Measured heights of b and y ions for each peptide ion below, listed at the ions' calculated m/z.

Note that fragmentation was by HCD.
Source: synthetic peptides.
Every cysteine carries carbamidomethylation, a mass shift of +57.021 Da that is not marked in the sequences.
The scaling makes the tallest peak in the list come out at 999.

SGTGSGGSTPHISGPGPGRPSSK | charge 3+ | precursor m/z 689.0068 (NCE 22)
• 145.061/48 <b2>
• 246.108/295 <b3>
• 303.130/122 <b4>
• 390.162/216 <b5>
• 418.230/52 <y4>
• 441.743/57 <y9^2>
• 447.183/65 <b6>
• 470.254/42 <y10^2>
• 504.205/21 <b7>
• 513.770/65 <y11^2>
• 520.244/31 <b12^2>
• 570.312/55 <y12^2>
• 591.237/25 <b8>
• 638.841/21 <y13^2>
• 687.368/317 <y14^2>
• 692.285/37 <b9>
• 737.892/134 <y15^2>
• 781.408/105 <y16^2>
• 809.918/427 <y17^2>
• 838.429/999 <y18^2>
• 881.945/634 <y19^2>
• 910.456/703 <y20^2>
• 960.980/61 <y21^2>
• 1026.533/33 <y11>

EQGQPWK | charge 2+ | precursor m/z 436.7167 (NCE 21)
• 147.113/128 <y1>
• 258.108/40 <b2>
• 308.166/6 <y5^2>
• 333.192/53 <y2>
• 372.195/16 <y6^2>
• 430.245/999 <y3>
• 443.188/8 <b4>
• 558.303/21 <y4>
• 615.325/332 <y5>
• 743.383/8 <y6>

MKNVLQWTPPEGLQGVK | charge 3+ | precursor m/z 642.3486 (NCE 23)
• 147.113/11 <y1>
• 260.143/23 <b2>
• 303.203/6 <y3>
• 357.702/10 <b6^2>
• 374.186/4 <b3>
• 414.235/19 <y8^2>
• 450.742/39 <b7^2>
• 462.761/999 <y9^2>
• 473.254/16 <b4>
• 501.265/194 <b8^2>
• 513.285/58 <y10^2>
• 549.792/23 <b9^2>
• 586.338/28 <b5>
• 598.318/4 <b10^2>
• 601.367/13 <y6>
• 606.325/11 <y11^2>
• 662.840/2 <b11^2>
• 670.354/13 <y12^2>
• 714.397/32 <b6>
• 726.896/3 <y13^2>
• 730.409/9 <y7>
• 827.462/86 <y8>
• 833.452/2 <y15^2>
• 840.432/3 <b15^2>
• 889.967/3 <b16^2>
• 900.476/25 <b7>
• 924.515/295 <y9>
• 1001.524/113 <b8>
• 1025.563/15 <y10>
• 1211.642/6 <y11>

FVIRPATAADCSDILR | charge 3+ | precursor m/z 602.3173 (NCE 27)
• 175.119/102 <y1>
• 247.144/255 <b2>
• 258.668/4 <b4^2>
• 288.203/99 <y2>
• 302.177/7 <y5^2>
• 342.713/12 <b6^2>
• 360.228/10 <b3>
• 382.192/164 <y6^2>
• 393.237/75 <b7^2>
• 401.287/144 <y3>
• 428.756/165 <b8^2>
• 439.705/93 <y7^2>
• 464.274/122 <b9^2>
• 475.224/60 <y8^2>
• 510.743/17 <y9^2>
• 516.314/232 <y4>
• 521.788/110 <b10^2>
• 561.266/6 <y10^2>
• 603.346/624 <y5>
• 645.311/27 <y12^2>
• 645.319/27 <b12^2>
• 684.419/78 <b6>
• 702.832/19 <b13^2>
• 723.362/91 <y13^2>
• 763.377/470 <y6>
• 779.904/999 <y14^2>
• 785.467/225 <b7>
• 829.438/129 <y15^2>
• 856.504/413 <b8>
• 878.404/550 <y7>
• 927.541/179 <b9>
• 949.441/197 <y8>
• 1020.478/50 <y9>
• 1042.568/178 <b10>
• 1121.526/8 <y10>
• 1202.599/5 <b11>
• 1289.615/12 <y12>
• 1289.631/12 <b12>
• 1404.658/13 <b13>

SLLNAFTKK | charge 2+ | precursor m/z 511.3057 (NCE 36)
• 147.113/127 <y1>
• 201.123/911 <b2>
• 275.208/241 <y2>
• 314.207/78 <b3>
• 354.706/23 <y6^2>
• 376.255/340 <y3>
• 411.248/142 <y7^2>
• 428.250/18 <b4>
• 467.790/41 <y8^2>
• 499.287/30 <b5>
• 523.324/239 <y4>
• 594.361/395 <y5>
• 646.356/15 <b6>
• 708.404/873 <y6>
• 821.488/999 <y7>
• 934.572/13 <y8>

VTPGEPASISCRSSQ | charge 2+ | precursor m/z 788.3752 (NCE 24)
• 147.076/91 <y1>
• 201.123/28 <b2>
• 234.108/15 <y2>
• 484.240/39 <b5>
• 546.759/46 <y10^2>
• 652.330/14 <b7>
• 688.317/999 <y13^2>
• 715.341/20 <b14^2>
• 738.841/48 <y14^2>
• 837.388/16 <y7>
• 852.446/10 <b9>
• 924.420/21 <y8>
• 995.457/10 <y9>
• 1092.510/190 <y10>
• 1278.574/9 <y12>
• 1375.627/44 <y13>

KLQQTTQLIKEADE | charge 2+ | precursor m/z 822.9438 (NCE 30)
• 148.060/119 <y1>
• 242.186/249 <b2>
• 263.087/237 <y2>
• 334.124/29 <y3>
• 370.245/181 <b3>
• 414.732/33 <b7^2>
• 463.167/131 <y4>
• 471.274/118 <b8^2>
• 498.303/70 <b4>
• 591.262/999 <y5>
• 591.864/25 <b10^2>
• 599.351/94 <b5>
• 656.385/807 <b11^2>
• 691.904/596 <b12^2>
• 700.399/119 <b6>
• 704.346/294 <y6>
• 749.417/764 <b13^2>
• 817.430/181 <y7>
• 828.457/306 <b7>
• 941.541/663 <b8>
• 945.489/49 <y8>
• 1046.536/102 <y9>
• 1054.625/967 <b9>
• 1147.584/130 <y10>
• 1182.720/114 <b10>
• 1275.643/87 <y11>
• 1403.701/46 <y12>
• 1516.785/42 <y13>

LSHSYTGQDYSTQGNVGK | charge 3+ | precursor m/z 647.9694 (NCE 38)
• 147.113/646 <y1>
• 201.123/270 <b2>
• 204.134/705 <y2>
• 303.203/314 <y3>
• 338.182/335 <b3>
• 425.214/418 <b4>
• 474.267/999 <y5>
• 588.278/233 <b5>
• 602.326/373 <y6>
• 689.325/295 <b6>
• 703.373/549 <y7>
• 746.347/260 <b7>
• 790.405/803 <y8>
• 874.405/175 <b8>
• 989.432/537 <b9>

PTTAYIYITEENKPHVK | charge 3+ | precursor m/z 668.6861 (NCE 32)
• 147.113/204 <y1>
• 199.108/465 <b2>
• 246.181/168 <y2>
• 300.155/144 <b3>
• 361.719/31 <y6^2>
• 371.193/232 <b4>
• 383.240/90 <y3>
• 480.293/963 <y4>
• 490.762/27 <y8^2>
• 534.256/418 <b5>
• 541.285/279 <y9^2>
• 597.828/133 <y10^2>
• 608.388/117 <y5>
• 647.340/532 <b6>
• 679.359/321 <y11^2>
• 722.431/238 <y6>
• 735.901/206 <y12^2>
• 810.403/300 <b7>
• 811.409/143 <b14^2>
• 817.433/306 <y13^2>
• 851.473/310 <y7>
• 852.951/207 <y14^2>
• 903.475/486 <y15^2>
• 923.487/66 <b8>
• 953.999/392 <y16^2>
• 980.516/424 <y8>
• 1081.564/999 <y9>
• 1194.648/378 <y10>
• 1357.711/347 <y11>
• 1470.795/34 <y12>

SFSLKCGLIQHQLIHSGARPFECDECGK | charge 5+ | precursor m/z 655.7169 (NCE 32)
• 147.113/272 <y1>
• 204.134/505 <y2>
• 235.108/852 <b2>
• 322.140/391 <b3>
• 362.178/28 <b6^2>
• 364.165/492 <y3>
• 435.224/31 <b4>
• 447.231/35 <b8^2>
• 467.243/33 <b12^3>
• 493.208/372 <y4>
• 550.565/390 <y14^3>
• 571.218/36 <y9^2>
• 588.259/27 <y15^3>
• 588.319/31 <b15^3>
• 608.234/77 <y5>
• 617.330/49 <b16^3>
• 636.332/87 <b11^2>
• 636.337/87 <b17^3>
• 668.640/110 <y17^3>
• 684.787/39 <y11^2>
• 700.361/353 <b12^2>
• 713.298/377 <y12^2>
• 714.327/999 <y18^3>
• 723.349/62 <b6>
• 756.814/996 <y13^2>
• 768.265/92 <y6>
• 780.371/238 <b7>
• 794.707/183 <y20^3>
• 813.445/148 <b14^2>
• 825.343/657 <y14^2>
• 851.409/179 <y22^3>
• 881.885/320 <y15^2>
• 893.455/390 <b8>
• 904.753/295 <y23^3>
• 938.427/287 <y16^2>
• 947.451/120 <y24^3>
• 1002.457/210 <y17^2>
• 1006.539/64 <b9>
• 1070.986/135 <y18^2>
• 1134.598/51 <b10>
• 1141.429/95 <y9>

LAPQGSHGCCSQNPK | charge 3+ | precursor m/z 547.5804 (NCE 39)
• 147.113/254 <y1>
• 185.128/312 <b2>
• 244.166/999 <y2>
• 544.224/238 <y9^2>
• 587.740/134 <y10^2>
• 616.251/323 <y11^2>
• 680.280/177 <y12^2>
• 728.806/422 <y13^2>
• 733.330/290 <y6>
• 950.382/415 <y8>
• 1231.494/110 <y11>

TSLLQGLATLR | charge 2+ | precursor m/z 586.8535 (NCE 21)
• 175.119/82 <y1>
• 189.087/105 <b2>
• 288.203/98 <y2>
• 302.171/442 <b3>
• 389.251/204 <y3>
• 415.255/410 <b4>
• 436.272/79 <y8^2>
• 460.288/258 <y4>
• 492.814/330 <y9^2>
• 543.314/251 <b5>
• 630.393/911 <y6>
• 713.419/117 <b7>
• 758.452/999 <y7>
• 784.456/105 <b8>
• 871.536/432 <y8>
• 984.620/168 <y9>

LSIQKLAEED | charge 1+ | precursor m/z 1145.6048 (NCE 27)
• 201.123/48 <b2>
• 314.207/57 <b3>
• 442.266/389 <b4>
• 570.361/306 <b5>
• 576.251/14 <y5>
• 683.445/999 <b6>
• 704.346/358 <y6>
• 754.482/682 <b7>
• 832.405/117 <y7>
• 883.525/552 <b8>
• 945.489/66 <y8>
• 1012.567/437 <b9>
• 1032.521/37 <y9>